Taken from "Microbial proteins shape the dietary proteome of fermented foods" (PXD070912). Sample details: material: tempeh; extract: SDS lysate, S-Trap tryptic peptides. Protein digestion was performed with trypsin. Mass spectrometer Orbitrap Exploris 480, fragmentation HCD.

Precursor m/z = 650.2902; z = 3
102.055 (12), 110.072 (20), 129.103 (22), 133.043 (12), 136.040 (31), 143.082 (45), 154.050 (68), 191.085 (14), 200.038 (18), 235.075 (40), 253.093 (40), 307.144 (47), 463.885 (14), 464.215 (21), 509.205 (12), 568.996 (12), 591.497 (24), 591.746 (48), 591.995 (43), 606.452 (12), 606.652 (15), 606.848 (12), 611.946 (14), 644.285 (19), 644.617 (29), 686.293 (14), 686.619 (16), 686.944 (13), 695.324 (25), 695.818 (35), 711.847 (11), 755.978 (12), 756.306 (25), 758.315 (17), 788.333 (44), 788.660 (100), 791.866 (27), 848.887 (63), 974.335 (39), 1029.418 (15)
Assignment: DHNC[Carbamidomethyl]ALVC[Carbamidomethyl]RNEGFSGGR (prob. 0.60)
Assigned peaks: y15 2+ = 848.89; b2 = 253.09; precursor-NH3 3+ = 644.62; y14 2+ = 791.87; imm. H = 110.07; precursor-H2O 3+ = 644.29; y16 3+ = 611.95; imm. C(cam) = 133.04; imm. E = 102.06; y13 2+ = 711.85